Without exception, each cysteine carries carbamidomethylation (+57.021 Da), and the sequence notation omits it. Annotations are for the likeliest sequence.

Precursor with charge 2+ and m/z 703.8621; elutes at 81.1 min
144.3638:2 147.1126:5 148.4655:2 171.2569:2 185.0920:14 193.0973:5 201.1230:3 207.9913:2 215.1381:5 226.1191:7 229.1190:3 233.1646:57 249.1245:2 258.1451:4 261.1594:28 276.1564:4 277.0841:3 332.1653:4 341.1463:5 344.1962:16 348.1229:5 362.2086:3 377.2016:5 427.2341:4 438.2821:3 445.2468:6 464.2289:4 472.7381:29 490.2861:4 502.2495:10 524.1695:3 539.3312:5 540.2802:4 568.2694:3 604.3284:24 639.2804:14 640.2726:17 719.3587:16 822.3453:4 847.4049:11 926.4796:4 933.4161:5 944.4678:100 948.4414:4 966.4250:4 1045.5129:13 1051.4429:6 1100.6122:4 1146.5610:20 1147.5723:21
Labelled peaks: [(147.11, "y1 +K"), (276.16, "y2 +E"), (377.20, "y3 +T"), (490.29, "y4 +L"), (604.33, "y6 +GG"), (719.36, "y7 +D"), (944.47, "y9 +PQ"), (472.74, "y9++"), (1045.51, "y10 +T"), (1146.56, "y11 +T"), (261.16, "b2 +FL"), (362.21, "b3 +T"), (258.15, "y2-H2O"), (464.23, "y9-NH3++"), (344.20, "b3-H2O"), (445.25, "b4-H2O"), (233.16, "a2"), (215.14, "int LT"), (226.12, "int PQ"), (341.15, "int PQD"), (568.27, "int PQDGGL"), (1147.57, "y11 isotope")]
Shortlist:
1. FLTTPQDGGLTEK (prob. 99%)
Chemical formula: C62H99N15O22
Precursor mass error: +0.5 ppm
Share of listed intensity explained: 72%
Bonds covered: 9 of 12
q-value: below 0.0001
Protein match: Outer membrane lipoprotein Blc (blc, Q6MH35)
Protein positions: 171-183
Taxon: Bdellovibrio bacteriovorus
Residues whose order the peaks leave open: F1-L2, P5-Q6

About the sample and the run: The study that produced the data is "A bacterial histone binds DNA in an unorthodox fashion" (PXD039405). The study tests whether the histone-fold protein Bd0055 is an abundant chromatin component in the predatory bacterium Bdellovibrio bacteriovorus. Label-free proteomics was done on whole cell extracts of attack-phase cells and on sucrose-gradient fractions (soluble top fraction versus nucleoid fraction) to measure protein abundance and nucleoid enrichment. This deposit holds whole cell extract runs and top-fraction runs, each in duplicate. Sample conditions: organism: Bdellovibrio bacteriovorus; material: cells; extract: whole cell extract; method: Q Exactive, HCD, 120 min gradient. The proteins underwent trypsin digestion. Frag. method: HCD.